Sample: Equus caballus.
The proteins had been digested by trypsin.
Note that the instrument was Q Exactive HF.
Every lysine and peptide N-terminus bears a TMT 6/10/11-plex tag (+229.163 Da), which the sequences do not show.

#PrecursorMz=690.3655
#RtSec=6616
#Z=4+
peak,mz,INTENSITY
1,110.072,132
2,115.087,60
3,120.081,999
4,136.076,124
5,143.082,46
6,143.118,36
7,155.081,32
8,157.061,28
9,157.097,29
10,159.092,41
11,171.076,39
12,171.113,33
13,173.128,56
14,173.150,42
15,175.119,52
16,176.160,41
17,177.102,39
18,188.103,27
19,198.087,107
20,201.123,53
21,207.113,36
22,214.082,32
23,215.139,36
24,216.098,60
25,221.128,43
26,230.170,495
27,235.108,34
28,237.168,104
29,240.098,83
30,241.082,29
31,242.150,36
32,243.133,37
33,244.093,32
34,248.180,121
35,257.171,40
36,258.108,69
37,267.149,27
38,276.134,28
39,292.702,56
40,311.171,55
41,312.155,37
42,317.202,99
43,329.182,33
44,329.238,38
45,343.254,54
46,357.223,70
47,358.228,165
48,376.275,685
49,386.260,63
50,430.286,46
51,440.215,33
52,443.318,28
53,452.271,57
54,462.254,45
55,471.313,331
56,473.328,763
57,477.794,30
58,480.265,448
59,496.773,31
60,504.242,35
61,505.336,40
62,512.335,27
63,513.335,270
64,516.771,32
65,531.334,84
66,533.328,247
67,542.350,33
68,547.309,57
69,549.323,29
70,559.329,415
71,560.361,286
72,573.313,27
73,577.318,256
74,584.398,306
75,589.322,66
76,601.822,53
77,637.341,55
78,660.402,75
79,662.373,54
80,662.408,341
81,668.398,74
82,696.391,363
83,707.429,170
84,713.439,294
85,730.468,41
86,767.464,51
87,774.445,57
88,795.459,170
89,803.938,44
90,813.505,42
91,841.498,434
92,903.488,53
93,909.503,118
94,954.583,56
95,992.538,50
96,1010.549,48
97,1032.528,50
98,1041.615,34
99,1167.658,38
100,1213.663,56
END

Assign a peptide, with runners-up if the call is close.
VGFYVNTFQSIAGLEENFHK, almost certain

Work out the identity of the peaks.
110.072 H immonium, 120.081 F immonium, 136.076 Y immonium, 230.170 cleaved tag, 242.150 IAG internal, 257.171 y2^2, 311.171 QSI-H2O internal, 329.182 QSI internal, 329.238 b1, 376.275 y1, 386.260 b2, 505.336 a3, 513.335 y2, 516.771 y6^2, 533.328 b3, 573.313 y7^2, 601.822 y8^2, 637.341 y9^2, 660.402 y3, 668.398 a4, 696.391 b4, 767.464 a5, 774.445 y4, 795.459 b5, 903.488 y5, 909.503 b6, 992.538 b7-H2O, 1010.549 b7, 1032.528 y6